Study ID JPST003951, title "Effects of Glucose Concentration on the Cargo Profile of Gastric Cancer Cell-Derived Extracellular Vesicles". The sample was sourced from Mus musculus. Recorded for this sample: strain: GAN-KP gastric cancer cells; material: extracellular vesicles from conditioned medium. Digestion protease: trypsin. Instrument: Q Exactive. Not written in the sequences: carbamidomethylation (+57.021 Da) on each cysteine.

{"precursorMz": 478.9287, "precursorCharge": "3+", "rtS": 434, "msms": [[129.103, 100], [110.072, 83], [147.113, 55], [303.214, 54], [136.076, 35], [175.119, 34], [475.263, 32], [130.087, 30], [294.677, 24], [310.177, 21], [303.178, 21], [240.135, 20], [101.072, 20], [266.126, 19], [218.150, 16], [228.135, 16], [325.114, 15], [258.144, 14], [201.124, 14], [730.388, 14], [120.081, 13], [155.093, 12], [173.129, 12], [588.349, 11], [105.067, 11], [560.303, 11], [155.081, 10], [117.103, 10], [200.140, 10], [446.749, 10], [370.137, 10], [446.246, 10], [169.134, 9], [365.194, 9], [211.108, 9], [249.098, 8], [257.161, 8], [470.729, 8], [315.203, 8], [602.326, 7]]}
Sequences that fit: {"HQVEKGPVDAVQK": 0.90}
Mods: none
Cleavages seen: 4 of 12
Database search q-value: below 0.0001
From protein: Plexin-B2 (Plxnb2, B2RXS4)
Protein positions: 1434-1446
Taxon: Mus musculus
Measured neutral mass: 1433.764 Da
Order not fixed by the main ion series: H1-Q2, E4-V8, D9-Q12
Assigned peaks: imm Q at 101.072, imm H at 110.072, y1-H2O at 129.103, y1-NH3 at 130.087, y1 at 147.113, b2-NH3 at 249.098, y2-H2O at 257.161, y2-NH3 at 258.144, b2 at 266.126, b3 at 365.194, y5 at 560.303